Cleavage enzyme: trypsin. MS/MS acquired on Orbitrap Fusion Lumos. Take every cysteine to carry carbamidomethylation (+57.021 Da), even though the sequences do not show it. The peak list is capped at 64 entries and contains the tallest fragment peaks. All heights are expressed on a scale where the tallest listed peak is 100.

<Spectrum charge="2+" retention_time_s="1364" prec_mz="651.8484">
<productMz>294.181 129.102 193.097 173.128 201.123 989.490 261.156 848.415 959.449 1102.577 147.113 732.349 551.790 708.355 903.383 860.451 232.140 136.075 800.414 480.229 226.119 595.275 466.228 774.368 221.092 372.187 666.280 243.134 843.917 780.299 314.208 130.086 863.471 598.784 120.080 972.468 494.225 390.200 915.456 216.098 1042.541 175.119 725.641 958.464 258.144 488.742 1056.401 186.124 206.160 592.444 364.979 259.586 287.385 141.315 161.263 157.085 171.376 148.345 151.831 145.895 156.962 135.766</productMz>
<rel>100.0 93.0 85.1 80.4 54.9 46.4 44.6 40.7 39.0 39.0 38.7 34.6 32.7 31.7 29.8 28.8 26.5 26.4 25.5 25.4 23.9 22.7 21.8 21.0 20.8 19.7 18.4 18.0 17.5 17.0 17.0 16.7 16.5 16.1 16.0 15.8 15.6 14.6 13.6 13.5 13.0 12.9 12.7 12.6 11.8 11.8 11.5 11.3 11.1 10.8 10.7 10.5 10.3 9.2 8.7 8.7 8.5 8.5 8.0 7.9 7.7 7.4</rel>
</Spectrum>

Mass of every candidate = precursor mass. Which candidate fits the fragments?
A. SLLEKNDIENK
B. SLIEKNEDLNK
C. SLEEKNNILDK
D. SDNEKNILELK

A: SLLEKNDIENK.

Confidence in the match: 0.99
Interpreted peaks: 147.113: y1+, 261.156: y2+, 390.200: y3+, 732.349: y6+, 860.451: y7+, 989.490: y8+, 1102.577: y9+, 551.790: y9++, 201.123: b2+, 314.208: b3+, 800.414: b7+, 1042.541: b9+, 129.102: y1-H2O+, 130.086: y1-NH3+, 372.187: y3-H2O+, 972.468: y8-NH3+, 173.128: a2+